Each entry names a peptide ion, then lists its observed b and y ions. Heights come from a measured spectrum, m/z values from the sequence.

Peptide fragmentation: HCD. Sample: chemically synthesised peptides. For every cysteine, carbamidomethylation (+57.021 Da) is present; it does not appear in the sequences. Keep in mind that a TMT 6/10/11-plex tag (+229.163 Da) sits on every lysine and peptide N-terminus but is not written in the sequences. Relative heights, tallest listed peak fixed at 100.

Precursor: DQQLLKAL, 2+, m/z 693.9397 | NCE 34
345.197 66.0 b1
473.256 26.0 b2
560.397 40.0 y3
592.874 100.0 b6++
601.314 50.0 b3
628.392 54.0 b7++
673.481 34.0 y4
714.398 49.0 b4
786.565 19.0 y5
827.482 41.0 b5
914.624 10.0 y6
1042.682 17.0 y7

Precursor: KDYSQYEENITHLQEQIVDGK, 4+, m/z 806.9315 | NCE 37
351.731 28.0 b2++
376.276 46.0 y1
433.297 81.0 y2
476.779 7.0 b4++
540.808 18.0 b5++
548.324 47.0 y3
573.322 3.0 y8++
622.340 19.0 b6++
647.393 63.0 y4
656.335 25.0 b12+++
686.861 29.0 b7++
694.030 18.0 b13+++
698.393 5.0 y10++
702.455 6.0 b2
736.716 23.0 b14+++
751.382 51.0 b8++
760.477 30.0 y5
779.730 25.0 b15+++
808.404 100.0 b9++
822.417 22.0 b16+++
864.946 43.0 b10++
888.535 17.0 y6
915.470 55.0 b11++
983.999 9.0 b12++
1017.578 23.0 y7
1080.609 4.0 b5
1145.636 16.0 y8
1258.720 10.0 y9
1615.800 4.0 b9

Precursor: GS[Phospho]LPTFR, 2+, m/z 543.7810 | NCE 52
175.119 100.0 y1
287.192 44.0 b1
322.187 16.0 y2
423.235 4.0 y3
454.190 4.0 b2
520.288 17.0 y4
633.372 4.0 y5

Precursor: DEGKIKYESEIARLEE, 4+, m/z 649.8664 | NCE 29
148.060 11.0 y1
277.103 4.0 y2
345.197 25.0 b1
390.187 2.0 y3
444.763 11.0 b4++
453.625 19.0 b6+++
474.240 12.0 b2
501.305 7.0 b5++
507.980 14.0 b7+++
531.261 2.0 b3
546.288 2.0 y4
550.994 100.0 b8+++
580.005 14.0 b9+++
623.019 64.0 b10+++
660.713 30.0 b11+++
684.392 23.0 b12+++
708.409 27.0 y14+++
730.409 18.0 y6
736.426 3.0 b13+++
751.423 21.0 y15+++
798.428 3.0 y11++
854.970 4.0 y12++
859.452 4.0 y7
946.484 12.0 y8
1075.527 3.0 y9
1238.590 2.0 y10

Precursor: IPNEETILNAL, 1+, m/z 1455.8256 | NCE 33
343.254 100.0 b1
554.350 11.0 b3
683.393 21.0 b4
812.435 33.0 b5
913.483 66.0 b6
1026.567 63.0 b7
1113.579 15.0 y10
1139.651 42.0 b8
1253.694 30.0 b9
1324.731 18.0 b10

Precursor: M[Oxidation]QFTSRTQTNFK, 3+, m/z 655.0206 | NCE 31
376.276 8.7 y1
523.344 8.7 y2
605.841 8.7 y8++
637.387 8.7 y3
656.365 100.0 y9++
729.899 4.3 y10++
738.435 8.7 y4
793.928 13.0 y11++
967.541 4.3 y6

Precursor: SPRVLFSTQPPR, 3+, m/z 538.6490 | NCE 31
175.119 30.8 y1
285.682 30.8 b3++
369.224 23.1 y3
465.292 7.7 b6++
497.283 7.7 y4
508.808 7.7 b7++
559.332 15.4 b8++
598.331 15.4 y5
623.361 100.0 b9++
649.372 15.4 y11++
671.888 7.7 b10++
685.363 30.8 y6
720.414 15.4 b11++
832.431 38.5 y7
945.515 15.4 y8
1044.584 15.4 y9

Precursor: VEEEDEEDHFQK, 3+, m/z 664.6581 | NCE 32
326.205 3.0 y3++
329.239 7.0 b1
376.276 35.0 y1
394.734 50.0 y4++
452.248 24.0 y5++
458.281 7.0 b2
504.334 86.0 y2
516.769 9.0 y6++
581.291 26.0 y7++
587.324 10.0 b3
638.804 5.0 y8++
651.403 100.0 y3
671.286 72.0 b9++
703.325 4.0 y9++
716.366 12.0 b4
744.820 20.0 b10++
767.847 4.0 y10++
788.462 12.0 y4
808.849 13.0 b11++
831.393 44.0 b5
832.368 19.0 y11++
903.489 5.0 y5
960.436 24.0 b6
1032.531 2.0 y6
1089.479 24.0 b7
1204.505 92.0 b8
1341.564 3.0 b9

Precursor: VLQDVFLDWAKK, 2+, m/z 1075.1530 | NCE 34
329.239 79.0 b1
376.276 42.0 y1
442.323 54.0 b2
570.381 32.0 b3
609.884 4.0 y6++
683.418 8.0 y7++
685.408 100.0 b4
732.953 39.0 y8++
784.477 42.0 b5
790.466 4.0 y9++
804.571 23.0 y3
854.495 10.0 y10++
887.519 25.0 b11++
911.037 28.0 y11++
931.545 29.0 b6
990.650 100.0 y4
1044.629 22.0 b7
1105.677 34.0 y5
1159.656 67.0 b8
1218.761 14.0 y6
1345.735 5.0 b9
1365.829 21.0 y7
1416.772 4.0 b10
1464.898 15.0 y8
1579.925 7.0 y9
1707.983 4.0 y10
1821.068 6.0 y11

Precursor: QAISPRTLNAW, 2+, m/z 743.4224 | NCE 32
205.097 25.0 y1
276.134 11.0 y2
358.229 70.0 b1
429.266 52.0 b2
441.772 14.0 b6++
492.295 7.0 b7++
542.350 49.0 b3
548.837 5.0 b8++
605.859 35.0 b9++
629.382 62.0 b4
641.377 52.0 b10++
857.463 40.0 y7
944.495 68.0 y8
1057.579 51.0 y9
1128.616 100.0 y10

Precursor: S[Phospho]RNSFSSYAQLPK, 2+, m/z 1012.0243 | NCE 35
376.276 18.0 y1
473.328 100.0 y2
586.413 11.0 y3
714.471 5.0 y4
785.508 5.0 y5
813.944 2.0 y12++
1122.636 2.0 y8
1470.779 2.0 y11

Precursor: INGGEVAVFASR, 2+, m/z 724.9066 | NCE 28
175.119 51.0 y1
262.151 8.0 y2
333.188 9.0 y3
343.254 100.0 b1
457.297 31.0 b2
480.257 14.0 y4
514.319 8.0 b3
571.340 5.0 b4
579.325 8.0 y5
650.362 12.0 y6
700.383 36.0 b5
749.430 26.0 y7
799.451 20.0 b6
870.488 33.0 b7
878.473 3.0 y8
969.557 33.0 b8
992.516 18.0 y10
1106.559 66.0 y11
1116.625 13.0 b9
1187.662 9.0 b10
1274.694 11.0 b11

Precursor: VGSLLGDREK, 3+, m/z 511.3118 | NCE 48
329.239 30.0 b1
331.213 41.0 y3++
376.276 52.0 y1
386.260 34.0 b2
388.727 2.0 y4++
417.238 3.0 y5++
473.292 100.0 b3
473.780 3.0 y6++
505.318 33.0 y2
514.309 3.0 b8++
530.322 2.0 y7++
573.838 1.0 y8++
578.830 1.0 b9++
586.376 39.0 b4
661.419 4.0 y3
756.482 3.0 b6
833.468 3.0 y5
871.509 9.0 b7
946.552 3.0 y6
1203.689 5.0 y9